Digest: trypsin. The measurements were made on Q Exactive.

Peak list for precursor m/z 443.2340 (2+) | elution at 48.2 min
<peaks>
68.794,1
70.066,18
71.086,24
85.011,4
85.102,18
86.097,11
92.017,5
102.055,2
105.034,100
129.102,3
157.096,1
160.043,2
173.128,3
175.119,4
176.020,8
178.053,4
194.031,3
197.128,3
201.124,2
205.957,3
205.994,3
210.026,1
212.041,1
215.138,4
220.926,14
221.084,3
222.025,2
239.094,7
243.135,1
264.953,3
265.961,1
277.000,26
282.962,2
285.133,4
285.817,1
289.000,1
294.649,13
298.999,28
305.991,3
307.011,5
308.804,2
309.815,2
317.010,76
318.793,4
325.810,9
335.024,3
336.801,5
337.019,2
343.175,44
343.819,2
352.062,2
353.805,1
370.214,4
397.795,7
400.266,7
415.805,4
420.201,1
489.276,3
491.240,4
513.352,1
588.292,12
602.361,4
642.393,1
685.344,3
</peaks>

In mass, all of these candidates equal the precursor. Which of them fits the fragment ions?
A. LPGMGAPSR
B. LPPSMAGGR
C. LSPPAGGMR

Candidate C, LSPPAGGMR. Ion types: b and y; matched: 1 for A, 2 for B and 8 for C.

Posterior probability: 0.99
Labelled peaks:
70.066	immonium P
86.097	immonium L/I
173.128	a_2
175.119	y_1
201.124	b_2
294.649	y_6²⁺
343.175	y_7²⁺
420.201	y_4
491.240	y_5
588.292	y_6
685.344	y_7